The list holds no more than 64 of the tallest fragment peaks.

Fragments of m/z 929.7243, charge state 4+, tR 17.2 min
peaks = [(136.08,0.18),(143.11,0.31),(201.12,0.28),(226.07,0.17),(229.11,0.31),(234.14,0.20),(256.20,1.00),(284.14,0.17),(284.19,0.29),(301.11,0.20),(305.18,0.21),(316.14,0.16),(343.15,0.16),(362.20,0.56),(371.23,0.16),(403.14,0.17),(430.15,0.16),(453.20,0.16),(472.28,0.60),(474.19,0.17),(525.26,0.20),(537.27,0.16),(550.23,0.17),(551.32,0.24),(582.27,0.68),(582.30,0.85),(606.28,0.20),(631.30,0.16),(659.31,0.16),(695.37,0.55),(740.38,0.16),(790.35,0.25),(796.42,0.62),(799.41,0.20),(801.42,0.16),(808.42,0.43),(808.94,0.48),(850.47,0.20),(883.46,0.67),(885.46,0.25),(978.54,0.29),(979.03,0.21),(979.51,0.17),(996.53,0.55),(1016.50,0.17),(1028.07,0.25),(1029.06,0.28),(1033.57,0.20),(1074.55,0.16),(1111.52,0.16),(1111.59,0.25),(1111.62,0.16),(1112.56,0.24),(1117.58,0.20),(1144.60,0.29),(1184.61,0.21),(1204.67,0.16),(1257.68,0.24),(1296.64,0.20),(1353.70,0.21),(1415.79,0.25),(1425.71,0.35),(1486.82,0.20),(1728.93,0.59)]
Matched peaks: y2 (234.14); y3 (305.18); y4 (362.20); y5 (525.26); y7 (695.37); y8 (796.42); y9 (883.46); y10 (996.53); y11 (1111.59); y13 (1296.64); b15 2+ (740.38); y10-H2O (978.54); y10-NH3 (979.51); b12-NH3 (1111.52); internal NAD (301.11); internal ENAD (430.15); internal NVME (474.19)
Peptide call: KIVSMSPPSSGGTHLIQILNVMENADLSTLGYGASK
Confidence in the match: 0.90
Modified residues: none
Calculated mass: 3714.8961 Da
Bonds covered: 11 of 35
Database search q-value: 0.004
Taxon: Helicobacter pylori
Termini: one end was not made by the enzyme

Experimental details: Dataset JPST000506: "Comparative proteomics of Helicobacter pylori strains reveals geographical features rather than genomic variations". Enzymatic digestion was performed using trypsin.